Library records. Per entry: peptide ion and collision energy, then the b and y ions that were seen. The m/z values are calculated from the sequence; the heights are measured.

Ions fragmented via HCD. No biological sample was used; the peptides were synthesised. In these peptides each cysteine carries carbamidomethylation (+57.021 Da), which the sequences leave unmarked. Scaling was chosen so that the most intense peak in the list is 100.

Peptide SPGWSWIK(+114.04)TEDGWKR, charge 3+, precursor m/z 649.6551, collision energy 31
{175.119, 20} y1
{185.092, 25} b2
{242.114, 20} b3
{273.661, 6} y4²⁺
{303.214, 5} y2
{331.174, 3} y5²⁺
{428.193, 16} b4
{446.220, 8} y7²⁺
{489.293, 3} y3
{515.225, 2} b5
{546.315, 30} y4
{567.289, 35} y8²⁺
{623.831, 29} y9²⁺
{661.342, 29} y5
{701.304, 6} b6
{716.870, 32} y10²⁺
{760.386, 100} y11²⁺
{790.384, 24} y6
{814.388, 8} b7
{853.426, 25} y12²⁺
{881.937, 73} y13²⁺
{891.432, 56} y7
{930.463, 5} y14²⁺
{1133.570, 26} y8
{1246.654, 8} y9
{1432.733, 3} y10

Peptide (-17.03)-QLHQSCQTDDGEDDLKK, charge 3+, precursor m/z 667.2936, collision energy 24
{147.113, 24} y1
{275.208, 11} y2
{362.182, 28} b3
{369.155, 9} b6²⁺
{388.292, 13} y3
{402.709, 91} y7²⁺
{433.185, 36} b7²⁺
{460.222, 90} y8²⁺
{483.709, 64} b8²⁺
{490.241, 24} b4
{503.319, 14} y4
{517.735, 47} y9²⁺
{541.222, 9} b9²⁺
{568.259, 37} y10²⁺
{577.273, 32} b5
{618.346, 17} y5
{737.304, 43} b6
{747.388, 13} y6
{755.820, 47} y13²⁺
{804.410, 29} y7
{819.849, 20} y14²⁺
{865.362, 69} b7
{919.437, 100} y8
{966.410, 16} b8
{1034.464, 98} y9
{1081.437, 41} b9
{1135.511, 48} y10
{1196.464, 30} b10

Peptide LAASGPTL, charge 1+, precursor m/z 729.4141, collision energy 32
{185.128, 17} b2
{233.150, 22} y2
{256.166, 15} b3
{330.202, 100} y3
{387.224, 39} y4
{400.219, 13} b5
{474.256, 30} y5
{545.293, 22} y6
{616.330, 7} y7

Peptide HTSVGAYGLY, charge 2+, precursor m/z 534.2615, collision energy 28
{182.081, 69} y1
{239.114, 3} b2
{295.165, 15} y2
{352.187, 3} y3
{358.672, 10} b7²⁺
{387.182, 18} b8²⁺
{425.214, 3} b4
{482.236, 3} b5
{515.250, 2} y4
{553.273, 30} b6
{716.336, 14} b7
{773.358, 100} b8
{886.442, 43} b9

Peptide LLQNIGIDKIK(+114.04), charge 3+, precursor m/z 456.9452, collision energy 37
{227.175, 51} b2
{261.156, 93} y1
{355.234, 33} b3
{374.240, 85} y2
{469.277, 58} b4
{502.335, 41} y3
{617.362, 100} y4
{639.382, 12} b6
{730.446, 86} y5
{787.467, 86} y6
{900.551, 27} y7
{1014.594, 16} y8